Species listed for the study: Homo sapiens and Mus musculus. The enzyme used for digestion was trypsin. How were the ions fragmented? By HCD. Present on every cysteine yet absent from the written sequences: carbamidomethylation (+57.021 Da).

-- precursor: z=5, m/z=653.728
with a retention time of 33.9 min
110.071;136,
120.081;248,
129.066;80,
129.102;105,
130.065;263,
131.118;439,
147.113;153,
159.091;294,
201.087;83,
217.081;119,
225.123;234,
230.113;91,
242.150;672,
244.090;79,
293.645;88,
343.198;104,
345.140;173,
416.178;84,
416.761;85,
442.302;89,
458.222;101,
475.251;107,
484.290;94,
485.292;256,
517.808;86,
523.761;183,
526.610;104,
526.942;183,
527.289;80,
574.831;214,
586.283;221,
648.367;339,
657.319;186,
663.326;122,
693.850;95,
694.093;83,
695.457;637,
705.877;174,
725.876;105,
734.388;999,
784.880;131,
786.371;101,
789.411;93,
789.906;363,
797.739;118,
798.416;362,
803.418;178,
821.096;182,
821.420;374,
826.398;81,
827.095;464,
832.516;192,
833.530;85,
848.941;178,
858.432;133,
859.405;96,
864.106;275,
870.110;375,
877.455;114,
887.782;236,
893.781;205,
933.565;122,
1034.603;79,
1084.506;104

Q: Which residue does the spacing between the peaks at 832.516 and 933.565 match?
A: Measured gap 101.049 versus residue mass 101.048: a match to threonine (T).

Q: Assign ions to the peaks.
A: 147.113 [y1], 442.302 [y4], 695.457 [y6], 832.516 [y7], 416.761 [y7++], 933.565 [y8], 1034.603 [y9], 517.808 [y9++], 574.831 [y10++], 648.367 [y11++], 705.877 [y12++], 734.388 [y13++], 798.416 [y14++], 848.941 [y15++], 877.455 [y16++], 803.418 [y21+++], 827.095 [y22+++], 870.110 [y23+++], 893.781 [y24+++], 242.150 [b2], 343.198 [b3], 458.222 [b4], 586.283 [b5], 657.319 [b6], 786.371 [b7], 663.326 [b12++], 784.880 [b14++], 129.102 [y1-H2O], 725.876 [y13-NH3++], 789.411 [y14-H2O++], 789.906 [y14-NH3++], 225.123 [b2-NH3], 826.398 [b15-H2O++], 201.087 [int. AE], 217.081 [int. TD], 230.113 [int. QT], 244.090 [int. DQ], 345.140 [int. QTD], 416.178 [int. TDQA], 110.071 [imm(H)], 120.081 [imm(F)], 159.091 [imm(W)]

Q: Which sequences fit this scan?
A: LQTDQAEASRPQWGTQGDFNTTHPRPVVK [high, 99%]

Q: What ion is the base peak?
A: m/z: 734.388 | Ion: y13++ | Description: the last 13 residues (GDFNTTHPRPVVK), charge 2+

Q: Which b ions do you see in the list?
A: b2, b3, b4, b5, b6, b7, b12 and b14.

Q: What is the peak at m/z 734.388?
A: m/z 734.388 is due to y13++, that is, the last 13 residues (GDFNTTHPRPVVK), charge 2+.

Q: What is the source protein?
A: Calcium-dependent secretion activator 2 (Cadps2, Q8BYR5, Mus musculus), residues 401 to 429.